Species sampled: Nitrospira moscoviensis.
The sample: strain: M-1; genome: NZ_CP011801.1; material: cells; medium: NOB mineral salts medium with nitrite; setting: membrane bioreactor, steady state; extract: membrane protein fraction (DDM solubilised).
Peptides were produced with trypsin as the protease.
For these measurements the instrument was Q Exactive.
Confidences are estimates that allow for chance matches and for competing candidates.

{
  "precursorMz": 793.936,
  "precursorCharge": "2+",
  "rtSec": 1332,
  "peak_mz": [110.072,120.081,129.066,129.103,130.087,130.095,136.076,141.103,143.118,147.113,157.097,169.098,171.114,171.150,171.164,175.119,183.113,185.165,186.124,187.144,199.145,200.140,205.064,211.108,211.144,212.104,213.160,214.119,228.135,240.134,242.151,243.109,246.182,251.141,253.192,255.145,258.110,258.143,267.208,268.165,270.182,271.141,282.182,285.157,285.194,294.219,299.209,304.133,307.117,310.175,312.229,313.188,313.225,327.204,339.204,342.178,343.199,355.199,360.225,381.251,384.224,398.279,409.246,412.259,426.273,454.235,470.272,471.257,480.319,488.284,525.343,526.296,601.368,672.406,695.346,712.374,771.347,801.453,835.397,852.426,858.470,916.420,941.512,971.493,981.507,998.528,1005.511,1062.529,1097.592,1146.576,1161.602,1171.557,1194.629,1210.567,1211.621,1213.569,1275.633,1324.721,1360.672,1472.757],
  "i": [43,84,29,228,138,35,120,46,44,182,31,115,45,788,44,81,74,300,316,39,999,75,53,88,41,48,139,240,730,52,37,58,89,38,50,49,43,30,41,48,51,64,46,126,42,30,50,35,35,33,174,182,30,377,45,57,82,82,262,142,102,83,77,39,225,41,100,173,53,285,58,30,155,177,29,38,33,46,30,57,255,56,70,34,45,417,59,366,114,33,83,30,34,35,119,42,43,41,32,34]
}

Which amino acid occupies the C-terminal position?
Lysine, i.e. K.

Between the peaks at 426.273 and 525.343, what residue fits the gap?
Delta = 99.070; match: valine (V) (residue mass 99.068).

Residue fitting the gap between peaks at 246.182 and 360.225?
Observed 114.043, residue mass 114.043, matched to asparagine (N).

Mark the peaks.
129.10  y(1)-H2O+
130.09  y(1)-NH3+
147.11  y(1)+
157.10  internal VG
171.15  a(2)+
185.17  internal VL-CO
186.12  internal NV-CO
199.15  b(2)+
200.14  internal LN-CO
205.06  internal GM(+15.99)
213.16  internal VL
214.12  internal NV
228.14  internal LN
242.15  internal IQ
243.11  internal QN
246.18  y(2)+
258.11  internal GEA
271.14  internal NVG
294.22  b(3)-H2O+
304.13  internal VGM(+15.99)
312.23  b(3)+
313.19  internal AIQ
327.20  internal VLN
342.18  internal QNV
343.20  y(3)-NH3+
360.23  y(3)+
384.22  internal LNVG
398.28  a(4)+
409.25  b(4)-NH3+
426.27  b(4)+
470.27  y(4)-H2O+
471.26  y(4)-NH3+
488.28  y(4)+
525.34  b(5)+
601.37  y(5)+
672.41  y(6)+
712.37  b(7)-NH3+
801.45  y(7)+
858.47  y(8)+
941.51  y(9)-CH4SO+
998.53  y(10)-CH4SO+
1005.51  y(9)+
1062.53  y(10)+
1097.59  y(11)-CH4SO+
1161.60  y(11)+
1275.63  y(12)+
1324.72  y(13)-CH4SO+

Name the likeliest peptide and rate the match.
VVLNVGM(+15.99)GEAIQNVK
Match probability: 0.99

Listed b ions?
b2, b3, b4 and b5.

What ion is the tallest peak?
m/z 199.145 is labelled b(2)+, which refers to the first 2 residues (VV), charge 1+.

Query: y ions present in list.
y1, y2, y3, y4, y5, y6, y7, y8, y9, y10, y11 and y12.

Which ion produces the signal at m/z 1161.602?
The peak at m/z 1161.602 is assigned to y(11)+, which represents the last 11 residues (VGMGEAIQNVK), charge 1+.